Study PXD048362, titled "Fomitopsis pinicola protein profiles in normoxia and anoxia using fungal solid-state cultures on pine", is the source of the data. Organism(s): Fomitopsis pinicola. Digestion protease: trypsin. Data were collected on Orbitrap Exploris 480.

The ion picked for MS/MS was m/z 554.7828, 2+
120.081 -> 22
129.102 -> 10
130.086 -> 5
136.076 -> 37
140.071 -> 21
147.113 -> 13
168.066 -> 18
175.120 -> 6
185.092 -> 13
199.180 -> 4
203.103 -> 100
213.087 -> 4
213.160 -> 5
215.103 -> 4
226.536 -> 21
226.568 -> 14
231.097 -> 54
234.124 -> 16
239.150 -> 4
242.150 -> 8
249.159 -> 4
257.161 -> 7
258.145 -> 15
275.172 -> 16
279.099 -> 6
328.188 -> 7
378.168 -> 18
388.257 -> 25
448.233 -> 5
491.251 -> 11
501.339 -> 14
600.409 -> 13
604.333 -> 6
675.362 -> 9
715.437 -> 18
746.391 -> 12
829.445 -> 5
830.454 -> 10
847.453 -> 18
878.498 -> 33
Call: NFTANIIC[Carbamidomethyl]R
Assignment confidence: fairly confident, 90%
Other candidates: none
Mods: carbamidomethylation on C8
Formula: C47H77N15O14S
Bond coverage: 5 of 8
Order not fixed by the main ion series: N1-F2, N5-I6, I7-C8
Assignments: 120.081: imm F; 175.120: y1; 234.124: a2; 448.233: y3; 675.362: y5; 746.391: y6; 829.445: y7-H2O; 847.453: y7
Further peaks fit a co-eluting peptide: TEYDVILQK [z=2] - 147.113: y1; 231.097: b2; 275.172: y2; 388.257: y3; 501.339: y4; 600.409: y5; 715.437: y6; 878.498: y7